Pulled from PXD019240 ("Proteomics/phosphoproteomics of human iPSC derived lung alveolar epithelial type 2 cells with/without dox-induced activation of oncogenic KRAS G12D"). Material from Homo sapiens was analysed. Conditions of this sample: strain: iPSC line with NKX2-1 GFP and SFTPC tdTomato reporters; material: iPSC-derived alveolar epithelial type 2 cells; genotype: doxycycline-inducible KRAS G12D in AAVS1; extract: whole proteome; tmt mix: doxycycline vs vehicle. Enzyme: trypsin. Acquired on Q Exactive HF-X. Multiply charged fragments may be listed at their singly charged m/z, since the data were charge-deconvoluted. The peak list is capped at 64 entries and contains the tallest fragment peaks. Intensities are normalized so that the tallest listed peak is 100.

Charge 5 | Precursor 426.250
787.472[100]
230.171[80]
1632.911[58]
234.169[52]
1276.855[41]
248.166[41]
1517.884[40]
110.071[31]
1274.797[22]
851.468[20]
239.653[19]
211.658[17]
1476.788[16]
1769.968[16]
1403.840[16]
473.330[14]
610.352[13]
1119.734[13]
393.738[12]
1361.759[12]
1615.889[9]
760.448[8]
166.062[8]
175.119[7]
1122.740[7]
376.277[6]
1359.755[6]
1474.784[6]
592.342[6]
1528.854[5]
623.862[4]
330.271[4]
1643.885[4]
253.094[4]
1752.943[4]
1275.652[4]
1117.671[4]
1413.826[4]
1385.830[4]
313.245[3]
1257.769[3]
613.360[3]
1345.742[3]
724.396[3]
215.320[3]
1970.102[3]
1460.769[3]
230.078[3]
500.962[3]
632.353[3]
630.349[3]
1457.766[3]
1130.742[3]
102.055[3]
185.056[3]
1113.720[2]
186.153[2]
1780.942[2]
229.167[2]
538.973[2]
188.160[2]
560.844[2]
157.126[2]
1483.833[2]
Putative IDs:
- (tmt)-KHDNEGSGSK(tmt)RPK(tmt) | 90%
Mods: a TMT 6/10/11-plex tag on the N-terminus, a TMT 6/10/11-plex tag on K10 and a TMT 6/10/11-plex tag on K13; Chemical formula: C82[13C]12H158N25[15N]3O27; Intensity explained: 49%; Protein match: X-ray repair cross-complementing protein 6 (XRCC6, P12956); Position in protein: 544-556; Taxon: Homo sapiens
Assignments:
102.055 imm. E
110.071 imm. H
230.171 whole tag
239.653 b2-NH3²⁺
248.166 b2²⁺
330.271 a1
376.277 y1
473.330 y2
592.342 b3-H2O
610.352 b3
724.396 b4
1113.720 y6-NH3
1130.742 y6
1257.769 y8-NH3
1274.797 y8
1385.830 y9-H2O
1403.840 y9
1517.884 y10
1615.889 y11-NH3
1632.911 y11
1752.943 y12-NH3
1769.968 y12